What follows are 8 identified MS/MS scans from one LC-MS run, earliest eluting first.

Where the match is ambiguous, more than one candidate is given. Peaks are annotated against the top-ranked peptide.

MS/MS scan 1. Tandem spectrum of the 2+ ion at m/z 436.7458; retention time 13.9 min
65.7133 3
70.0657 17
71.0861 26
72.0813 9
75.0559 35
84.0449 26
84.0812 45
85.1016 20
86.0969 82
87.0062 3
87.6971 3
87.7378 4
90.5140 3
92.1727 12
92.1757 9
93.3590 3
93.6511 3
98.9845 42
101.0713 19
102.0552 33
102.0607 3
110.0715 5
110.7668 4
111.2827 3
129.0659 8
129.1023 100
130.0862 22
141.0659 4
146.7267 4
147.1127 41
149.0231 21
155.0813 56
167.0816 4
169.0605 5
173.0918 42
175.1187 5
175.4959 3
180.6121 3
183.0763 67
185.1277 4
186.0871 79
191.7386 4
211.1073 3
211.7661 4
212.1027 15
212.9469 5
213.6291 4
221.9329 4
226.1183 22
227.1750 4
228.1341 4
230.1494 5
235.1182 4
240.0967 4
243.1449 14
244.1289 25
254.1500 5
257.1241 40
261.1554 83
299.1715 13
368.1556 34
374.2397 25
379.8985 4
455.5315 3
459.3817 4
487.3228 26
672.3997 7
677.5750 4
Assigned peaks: 84.0449 [imm. E-H2O], 84.0812 [imm. K-NH3], 86.0969 [imm. L/I], 101.0713 [imm. Q], 102.0552 [a1], 129.1023 [y1-H2O], 130.0862 [y1-NH3], 147.1127 [y1], 173.0918 [a2], 183.0763 [b2-H2O], 240.0967 [b3-H2O], 243.1449 [y2-H2O], 244.1289 [y2-NH3], 257.1241 [internal AGQ], 261.1554 [y2], 299.1715 [internal GQL], 368.1556 [b4-H2O], 374.2397 [y3], 487.3228 [y4], 672.3997 [y6]
Candidates:
* EAGQLINK, 0.99
Monoisotopic mass: 871.4763 Da
Error: +0.8 ppm
Protein's organism: Aliivibrio salmonicida

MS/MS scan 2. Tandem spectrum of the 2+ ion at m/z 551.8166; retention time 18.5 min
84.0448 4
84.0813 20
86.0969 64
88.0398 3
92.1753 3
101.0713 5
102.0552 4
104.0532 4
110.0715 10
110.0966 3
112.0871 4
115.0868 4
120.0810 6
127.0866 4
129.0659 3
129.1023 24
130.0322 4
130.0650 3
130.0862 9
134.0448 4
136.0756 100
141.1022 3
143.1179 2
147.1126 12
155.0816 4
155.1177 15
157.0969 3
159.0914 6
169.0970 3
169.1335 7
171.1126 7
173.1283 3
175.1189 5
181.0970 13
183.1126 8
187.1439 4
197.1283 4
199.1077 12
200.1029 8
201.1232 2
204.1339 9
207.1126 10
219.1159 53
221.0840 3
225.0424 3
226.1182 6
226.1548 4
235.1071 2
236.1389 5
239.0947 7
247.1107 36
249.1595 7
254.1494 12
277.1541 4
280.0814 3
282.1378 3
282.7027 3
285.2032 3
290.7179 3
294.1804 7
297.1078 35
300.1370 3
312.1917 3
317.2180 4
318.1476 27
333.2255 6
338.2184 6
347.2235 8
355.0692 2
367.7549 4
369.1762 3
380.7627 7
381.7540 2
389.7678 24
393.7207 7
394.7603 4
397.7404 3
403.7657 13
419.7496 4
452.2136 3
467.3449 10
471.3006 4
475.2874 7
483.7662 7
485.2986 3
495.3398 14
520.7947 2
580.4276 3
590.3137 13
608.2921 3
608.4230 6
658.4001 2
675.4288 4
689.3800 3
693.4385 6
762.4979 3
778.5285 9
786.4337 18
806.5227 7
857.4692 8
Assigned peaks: 84.0813 [imm. K-NH3], 86.0969 [imm. L/I], 88.0398 [imm. D], 112.0871 [imm. R-NH3], 134.0448 [y1], 136.0756 [imm. Y], 285.2032 [b2], 294.1804 [internal IPT-H2O], 297.1078 [y2], 312.1917 [internal IPT], 338.2184 [b6-H2O^2], 347.2235 [b6^2], 394.7603 [b7-H2O^2], 403.7657 [b7^2], 467.3449 [a4], 485.2986 [b8^2], 495.3398 [b4], 608.2921 [y5], 675.4288 [b6-H2O], 693.4385 [b6], 778.5285 [a7], 806.5227 [b7]
Candidates:
* RKPIPTIYD, 0.98
Monoisotopic mass: 1101.6182 Da
Error: +0.4 ppm
Protein's organism: Aliivibrio salmonicida

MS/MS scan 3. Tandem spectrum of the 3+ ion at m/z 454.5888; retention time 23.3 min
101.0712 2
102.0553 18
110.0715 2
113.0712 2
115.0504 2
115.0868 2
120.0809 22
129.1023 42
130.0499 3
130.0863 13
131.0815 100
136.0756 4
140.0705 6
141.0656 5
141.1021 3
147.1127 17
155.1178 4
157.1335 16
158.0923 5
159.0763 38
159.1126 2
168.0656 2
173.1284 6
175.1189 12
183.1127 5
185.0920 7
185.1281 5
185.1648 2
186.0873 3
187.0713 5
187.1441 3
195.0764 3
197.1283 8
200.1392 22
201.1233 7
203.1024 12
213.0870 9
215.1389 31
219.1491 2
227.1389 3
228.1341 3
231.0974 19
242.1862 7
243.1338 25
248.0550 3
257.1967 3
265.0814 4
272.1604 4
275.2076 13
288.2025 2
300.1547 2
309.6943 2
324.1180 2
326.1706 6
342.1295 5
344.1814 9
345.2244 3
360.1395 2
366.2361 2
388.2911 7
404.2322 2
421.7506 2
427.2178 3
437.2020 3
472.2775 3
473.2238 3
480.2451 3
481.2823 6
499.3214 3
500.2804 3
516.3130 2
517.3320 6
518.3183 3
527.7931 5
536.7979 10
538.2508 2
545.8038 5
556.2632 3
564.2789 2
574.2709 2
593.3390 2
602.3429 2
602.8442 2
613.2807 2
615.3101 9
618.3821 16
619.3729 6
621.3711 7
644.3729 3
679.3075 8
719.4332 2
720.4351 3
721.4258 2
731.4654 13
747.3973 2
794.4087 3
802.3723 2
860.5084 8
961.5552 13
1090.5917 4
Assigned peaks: 102.0553 [imm. E], 129.1023 [y1-H2O], 130.0863 [y1-NH3], 131.0815 [a2], 141.0656 [b2-H2O], 147.1127 [y1], 159.0763 [b2], 257.1967 [y2-H2O], 272.1604 [b3], 275.2076 [y2], 309.6943 [y5^2], 326.1706 [internal IET-H2O], 342.1295 [internal ETE-H2O], 344.1814 [internal IET], 360.1395 [internal ETE], 366.2361 [y6^2], 388.2911 [y3], 421.7506 [y7-H2O^2], 472.2775 [y8-H2O^2], 473.2238 [internal IETE], 481.2823 [y8^2], 499.3214 [y4-H2O], 517.3320 [y4], 536.7979 [y9-H2O^2], 545.8038 [y9^2], 593.3390 [y10-H2O^2], 602.3429 [y10^2], 602.8442 [y10^2+i], 613.2807 [b6-H2O], 618.3821 [y5], 731.4654 [y6], 860.5084 [y7], 961.5552 [y8], 1090.5917 [y9]
Candidates:
* SAIETELTEIKK, 0.99
Monoisotopic mass: 1360.7450 Da
Error: -0.3 ppm
Protein's organism: Aliivibrio salmonicida

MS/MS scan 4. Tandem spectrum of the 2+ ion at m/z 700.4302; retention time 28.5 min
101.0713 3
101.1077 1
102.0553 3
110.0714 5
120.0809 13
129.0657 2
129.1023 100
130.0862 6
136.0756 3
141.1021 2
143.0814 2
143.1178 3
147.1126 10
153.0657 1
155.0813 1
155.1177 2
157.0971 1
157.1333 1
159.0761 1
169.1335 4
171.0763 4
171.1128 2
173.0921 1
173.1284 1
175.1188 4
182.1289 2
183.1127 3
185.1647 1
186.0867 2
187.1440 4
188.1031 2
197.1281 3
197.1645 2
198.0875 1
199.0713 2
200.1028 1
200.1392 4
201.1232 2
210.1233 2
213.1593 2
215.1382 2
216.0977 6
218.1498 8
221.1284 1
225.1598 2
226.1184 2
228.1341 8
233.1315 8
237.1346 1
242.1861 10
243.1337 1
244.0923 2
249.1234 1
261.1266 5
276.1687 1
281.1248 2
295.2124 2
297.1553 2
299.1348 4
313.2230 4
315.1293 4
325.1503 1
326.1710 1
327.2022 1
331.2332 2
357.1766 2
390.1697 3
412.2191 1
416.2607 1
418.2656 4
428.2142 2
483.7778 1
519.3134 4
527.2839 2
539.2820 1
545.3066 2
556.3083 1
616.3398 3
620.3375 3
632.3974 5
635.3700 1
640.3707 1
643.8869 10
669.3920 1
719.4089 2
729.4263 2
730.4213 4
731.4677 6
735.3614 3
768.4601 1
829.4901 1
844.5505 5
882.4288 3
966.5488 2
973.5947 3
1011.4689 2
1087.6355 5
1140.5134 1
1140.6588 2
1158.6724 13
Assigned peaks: 101.1077 [imm. K], 102.0553 [imm. E], 129.1023 [y1-H2O], 130.0862 [y1-NH3], 147.1126 [y1], 200.1392 [y2-H2O], 201.1232 [y2-NH3], 218.1498 [y2], 225.1598 [b2-NH3], 242.1861 [b2], 295.2124 [b3-H2O], 313.2230 [b3], 315.1293 [internal ANE], 331.2332 [y3], 357.1766 [internal NEI], 418.2656 [y4], 428.2142 [internal ANEI], 519.3134 [y5], 539.2820 [b5-NH3], 556.3083 [b5], 632.3974 [y6], 635.3700 [y12-NH3^2], 643.8869 [y12^2], 669.3920 [b6], 731.4677 [y7], 768.4601 [b7], 844.5505 [y8], 973.5947 [y9], 1087.6355 [y10], 1140.6588 [y11-H2O], 1158.6724 [y11]
Candidates:
* IKANEIVLTSLAK, 0.99
Monoisotopic mass: 1398.8446 Da
Error: +0.9 ppm
Protein's organism: Aliivibrio salmonicida
Likely co-fragmented peptide: NTTIPTKADQTFSTAEDNQSAVTIHVLQGERK, charge 5, m/z 700.96; its peaks: 216.0977 [b2], 527.2839 [b5], 730.4213 [y6], 829.4901 [y7], 966.5488 [y8]

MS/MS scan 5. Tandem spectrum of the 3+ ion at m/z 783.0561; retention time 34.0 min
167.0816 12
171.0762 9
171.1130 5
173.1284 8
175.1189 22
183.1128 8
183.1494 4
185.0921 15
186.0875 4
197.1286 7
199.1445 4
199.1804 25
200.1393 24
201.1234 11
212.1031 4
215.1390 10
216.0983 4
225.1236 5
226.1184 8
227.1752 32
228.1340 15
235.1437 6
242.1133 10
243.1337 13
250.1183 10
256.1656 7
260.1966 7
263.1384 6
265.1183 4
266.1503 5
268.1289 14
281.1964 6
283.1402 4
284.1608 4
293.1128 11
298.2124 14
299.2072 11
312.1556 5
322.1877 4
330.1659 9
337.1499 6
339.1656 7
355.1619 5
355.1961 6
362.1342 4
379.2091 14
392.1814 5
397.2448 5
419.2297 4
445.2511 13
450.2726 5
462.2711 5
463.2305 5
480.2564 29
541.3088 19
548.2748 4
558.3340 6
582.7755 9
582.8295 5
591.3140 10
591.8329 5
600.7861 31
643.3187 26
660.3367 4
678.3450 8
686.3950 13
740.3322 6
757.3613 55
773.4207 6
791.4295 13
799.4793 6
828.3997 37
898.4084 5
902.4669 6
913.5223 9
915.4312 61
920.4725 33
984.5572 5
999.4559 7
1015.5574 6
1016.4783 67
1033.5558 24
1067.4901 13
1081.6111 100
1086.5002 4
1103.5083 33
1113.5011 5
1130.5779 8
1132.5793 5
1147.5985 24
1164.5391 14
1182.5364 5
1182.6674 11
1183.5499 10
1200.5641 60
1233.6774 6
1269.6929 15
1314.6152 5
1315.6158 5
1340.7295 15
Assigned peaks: 167.0816 [internal PS-H2O], 173.1284 [internal SL-CO], 175.1189 [y1], 183.1128 [b2-NH3], 185.0921 [internal PS], 186.0875 [internal AN], 200.1393 [b2], 201.1234 [internal SL], 212.1031 [internal NP], 215.1390 [internal LE-CO], 225.1236 [internal LE-H2O], 228.1340 [internal LN], 235.1437 [internal VY-CO], 243.1337 [internal LE], 263.1384 [internal VY], 265.1183 [internal YT], 281.1964 [b3-H2O], 293.1128 [internal YE], 299.2072 [b3], 312.1556 [internal ESL-H2O], 322.1877 [y2], 330.1659 [internal ESL], 379.2091 [y3], 392.1814 [internal VYE], 462.2711 [b4], 463.2305 [y4-NH3], 480.2564 [y4], 591.3140 [b5], 600.7861 [y11^2], 643.3187 [y5], 660.3367 [b6-H2O], 678.3450 [b6], 740.3322 [y6-NH3], 757.3613 [y6], 773.4207 [b7-H2O], 791.4295 [b7], 828.3997 [y7], 898.4084 [y8-NH3], 902.4669 [b8-H2O], 915.4312 [y8], 920.4725 [b8], 999.4559 [y9-NH3], 1016.4783 [y9], 1033.5558 [b9], 1103.5083 [y10], 1130.5779 [b10-NH3], 1147.5985 [b10], 1200.5641 [y11], 1314.6152 [y12], 1315.6158 [y12+i]
Candidates:
* AKVYESLELNPSTSANYTGFR, 0.99
Monoisotopic mass: 2346.1492 Da
Error: -1.2 ppm
Protein's organism: Aliivibrio salmonicida
Likely co-fragmented peptide: LLASTPANIQIGGGVR, charge 2, m/z 783.95; its peaks: 227.1752 [b2], 298.2124 [b3], 445.2511 [y5], 558.3340 [y6], 686.3950 [y7], 799.4793 [y8], 913.5223 [y9], 984.5572 [y10], 1081.6111 [y11], 1269.6929 [y13], 1340.7295 [y14]

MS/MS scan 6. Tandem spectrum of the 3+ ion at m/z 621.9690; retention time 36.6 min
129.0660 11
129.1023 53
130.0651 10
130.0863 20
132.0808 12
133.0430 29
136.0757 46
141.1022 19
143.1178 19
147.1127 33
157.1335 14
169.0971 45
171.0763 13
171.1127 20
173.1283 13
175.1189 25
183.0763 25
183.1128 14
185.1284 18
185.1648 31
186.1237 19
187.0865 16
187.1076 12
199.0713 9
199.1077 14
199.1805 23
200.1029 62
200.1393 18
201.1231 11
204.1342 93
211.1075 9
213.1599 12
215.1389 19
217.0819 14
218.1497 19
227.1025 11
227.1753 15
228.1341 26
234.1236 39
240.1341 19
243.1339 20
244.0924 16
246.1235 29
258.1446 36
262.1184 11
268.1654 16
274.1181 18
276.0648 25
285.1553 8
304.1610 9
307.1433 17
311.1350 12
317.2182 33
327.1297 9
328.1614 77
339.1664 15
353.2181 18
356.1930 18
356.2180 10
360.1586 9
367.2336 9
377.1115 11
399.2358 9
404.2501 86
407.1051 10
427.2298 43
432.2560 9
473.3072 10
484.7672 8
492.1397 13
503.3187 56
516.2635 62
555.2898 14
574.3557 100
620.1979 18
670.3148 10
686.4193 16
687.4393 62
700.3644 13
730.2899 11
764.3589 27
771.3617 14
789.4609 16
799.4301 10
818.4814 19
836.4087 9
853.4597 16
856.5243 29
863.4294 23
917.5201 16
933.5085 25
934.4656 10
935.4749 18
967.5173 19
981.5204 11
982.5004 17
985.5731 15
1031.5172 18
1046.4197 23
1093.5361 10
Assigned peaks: 129.1023 [y1-H2O], 130.0863 [y1-NH3], 133.0430 [imm. C(cam)], 147.1127 [y1], 183.0763 [b2-NH3], 186.1237 [y2-H2O], 187.1076 [y2-NH3], 200.1029 [b2], 204.1342 [y2], 240.1341 [internal AVS-H2O], 258.1446 [internal AVS], 311.1350 [b3-NH3], 317.2182 [y3], 328.1614 [b3], 356.1930 [internal QQV], 360.1586 [internal DML], 377.1115 [internal DTC[Carbamidomethyl]], 399.2358 [a4], 404.2501 [y4], 407.1051 [internal C[Carbamidomethyl]DM], 427.2298 [b4], 492.1397 [internal DTC[Carbamidomethyl]D], 503.3187 [y5], 555.2898 [b5], 574.3557 [y6], 670.3148 [b6], 687.4393 [y7], 771.3617 [b7], 818.4814 [y8], 933.5085 [y9], 1046.4197 [b9], 1093.5361 [y10]
Candidates:
* AQQVQDTC[Carbamidomethyl]DMLAVSIGK, 0.99
Monoisotopic mass: 1862.8866 Da
Error: -0.8 ppm
Protein's organism: Aliivibrio salmonicida

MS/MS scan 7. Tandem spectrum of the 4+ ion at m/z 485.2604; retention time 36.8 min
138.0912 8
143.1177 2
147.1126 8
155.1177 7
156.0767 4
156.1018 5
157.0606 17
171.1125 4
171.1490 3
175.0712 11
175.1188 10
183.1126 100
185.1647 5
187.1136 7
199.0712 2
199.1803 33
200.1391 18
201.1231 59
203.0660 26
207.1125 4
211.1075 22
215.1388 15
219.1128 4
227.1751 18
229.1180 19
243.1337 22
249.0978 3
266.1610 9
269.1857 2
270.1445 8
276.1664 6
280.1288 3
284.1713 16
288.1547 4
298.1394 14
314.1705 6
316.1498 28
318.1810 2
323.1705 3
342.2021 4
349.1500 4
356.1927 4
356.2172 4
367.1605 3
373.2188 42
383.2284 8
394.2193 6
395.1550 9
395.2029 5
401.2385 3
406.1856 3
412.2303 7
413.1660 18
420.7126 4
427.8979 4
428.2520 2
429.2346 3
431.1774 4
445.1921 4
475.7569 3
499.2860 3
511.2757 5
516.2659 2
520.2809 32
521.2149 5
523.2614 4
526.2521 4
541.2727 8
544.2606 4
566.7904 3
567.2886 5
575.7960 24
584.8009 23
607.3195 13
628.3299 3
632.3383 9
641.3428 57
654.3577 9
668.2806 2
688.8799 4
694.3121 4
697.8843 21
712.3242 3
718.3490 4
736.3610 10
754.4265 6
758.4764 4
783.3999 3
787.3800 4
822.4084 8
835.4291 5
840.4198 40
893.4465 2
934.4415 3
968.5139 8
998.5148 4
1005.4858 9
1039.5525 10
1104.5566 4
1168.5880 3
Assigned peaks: 147.1126 [y1], 175.0712 [internal SD-CO], 199.1803 [internal LI-CO], 200.1391 [internal AK], 201.1231 [a2], 203.0660 [internal SD], 211.1075 [b2-H2O], 215.1388 [internal LE-CO], 227.1751 [internal LI], 229.1180 [b2], 243.1337 [internal LE], 266.1610 [y2-H2O], 284.1713 [y2], 288.1547 [a3], 298.1394 [b3-H2O], 314.1705 [internal LEA], 316.1498 [b3], 342.2021 [internal DLI], 356.2172 [internal ILE], 394.2193 [y3-H2O], 395.2029 [y3-NH3], 412.2303 [y3], 413.1660 [b4-H2O], 420.7126 [y7^2], 427.8979 [y11^3], 428.2520 [internal KGEL], 429.2346 [internal SDLI], 431.1774 [b4], 475.7569 [y8-H2O^2], 511.2757 [y9-H2O^2], 516.2659 [a5], 520.2809 [y9^2], 523.2614 [y4-H2O], 526.2521 [b5-H2O], 541.2727 [y4], 544.2606 [b5], 575.7960 [y10-H2O^2], 584.8009 [y10^2], 632.3383 [y11-H2O^2], 641.3428 [y11^2], 654.3577 [y5], 688.8799 [y12-H2O^2], 697.8843 [y12^2], 754.4265 [y13^2], 783.3999 [y6], 822.4084 [y7-H2O], 840.4198 [y7], 968.5139 [y8], 1039.5525 [y9], 1168.5880 [y10]
Candidates:
* EVSDLILEAKGELEQHK, 0.99
Monoisotopic mass: 1937.0106 Da
Error: +1.0 ppm
Protein's organism: Aliivibrio salmonicida

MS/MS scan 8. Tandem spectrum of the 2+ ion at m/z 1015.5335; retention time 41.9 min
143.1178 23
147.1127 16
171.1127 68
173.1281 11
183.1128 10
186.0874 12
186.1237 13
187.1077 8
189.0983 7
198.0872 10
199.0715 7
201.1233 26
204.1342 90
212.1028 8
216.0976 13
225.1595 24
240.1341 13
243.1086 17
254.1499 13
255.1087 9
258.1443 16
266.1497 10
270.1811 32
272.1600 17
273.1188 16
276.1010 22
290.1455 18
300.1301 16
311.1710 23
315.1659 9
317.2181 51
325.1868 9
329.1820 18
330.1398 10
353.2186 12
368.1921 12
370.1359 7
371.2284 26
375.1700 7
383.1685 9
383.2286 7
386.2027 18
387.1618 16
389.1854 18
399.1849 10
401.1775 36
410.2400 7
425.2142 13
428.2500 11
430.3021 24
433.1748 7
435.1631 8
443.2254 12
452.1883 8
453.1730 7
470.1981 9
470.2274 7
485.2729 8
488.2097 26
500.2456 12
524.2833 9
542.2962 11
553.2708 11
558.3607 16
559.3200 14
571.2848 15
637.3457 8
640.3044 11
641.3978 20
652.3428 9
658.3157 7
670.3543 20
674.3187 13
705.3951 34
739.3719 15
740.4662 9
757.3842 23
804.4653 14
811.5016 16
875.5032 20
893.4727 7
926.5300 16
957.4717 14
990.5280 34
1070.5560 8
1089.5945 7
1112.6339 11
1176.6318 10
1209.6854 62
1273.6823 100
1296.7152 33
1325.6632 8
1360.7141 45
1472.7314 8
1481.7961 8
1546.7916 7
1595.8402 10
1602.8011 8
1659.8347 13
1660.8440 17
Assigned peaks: 143.1178 [a2], 147.1127 [y1], 171.1127 [b2], 173.1281 [internal VT-CO], 183.1128 [internal VT-H2O], 186.0874 [internal GQ], 186.1237 [y2-H2O], 187.1077 [y2-NH3], 198.0872 [internal QS-H2O], 201.1233 [internal VT], 204.1342 [y2], 216.0976 [internal QS], 240.1341 [internal VTG-H2O], 243.1086 [internal GGQ], 254.1499 [internal AVT-H2O], 255.1087 [internal GQS-H2O], 258.1443 [internal VTG], 270.1811 [b3], 272.1600 [internal AVT], 273.1188 [internal GQS], 276.1010 [internal M[Oxidation]Q], 300.1301 [internal GGGQ], 315.1659 [internal VTGG], 317.2181 [y3], 329.1820 [internal AVTG], 330.1398 [internal GGQS], 353.2186 [b4-H2O], 371.2284 [b4], 375.1700 [internal VM[Oxidation]Q], 389.1854 [internal M[Oxidation]QL], 399.1849 [internal PSVD], 410.2400 [b5-H2O], 428.2500 [b5], 430.3021 [y4], 433.1748 [internal DAVM[Oxidation]], 470.2274 [internal PSVDA], 485.2729 [b6], 524.2833 [b7-H2O], 542.2962 [b7], 558.3607 [y5], 637.3457 [y12^2], 641.3978 [y6-CH4SO], 652.3428 [b8-H2O], 670.3543 [b8], 705.3951 [y6], 739.3719 [b9-H2O], 740.4662 [y7-CH4SO], 757.3842 [b9], 804.4653 [y7], 811.5016 [y8-CH4SO], 875.5032 [y8], 926.5300 [y9-CH4SO], 990.5280 [y9], 1089.5945 [y10], 1112.6339 [y11-CH4SO], 1176.6318 [y11], 1209.6854 [y12-CH4SO], 1273.6823 [y12], 1296.7152 [y13-CH4SO], 1325.6632 [b15], 1360.7141 [y13], 1481.7961 [y15-CH4SO], 1595.8402 [y17-CH4SO], 1602.8011 [y16], 1659.8347 [y17], 1660.8440 [y17+i]
Candidates:
* VAVTGGGQSPSVDAVM[Oxidation]QLIGK, 0.99
Monoisotopic mass: 2029.0514 Da
Error: +0.5 ppm
Protein's organism: Aliivibrio salmonicida

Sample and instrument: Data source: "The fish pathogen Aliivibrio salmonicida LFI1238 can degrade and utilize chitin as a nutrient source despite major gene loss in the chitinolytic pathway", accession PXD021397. Species sampled: Aliivibrio salmonicida LFI1238. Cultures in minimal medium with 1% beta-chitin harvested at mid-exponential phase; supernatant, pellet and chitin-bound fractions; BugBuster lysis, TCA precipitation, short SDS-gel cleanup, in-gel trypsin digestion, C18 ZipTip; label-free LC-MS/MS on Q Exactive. Conditions of this sample: strain: LFI1238; medium: minimal medium with 1% beta-chitin as sole carbon source; time: mid-exponential phase. Protease: trypsin. Acquisition: HCD on Q Exactive.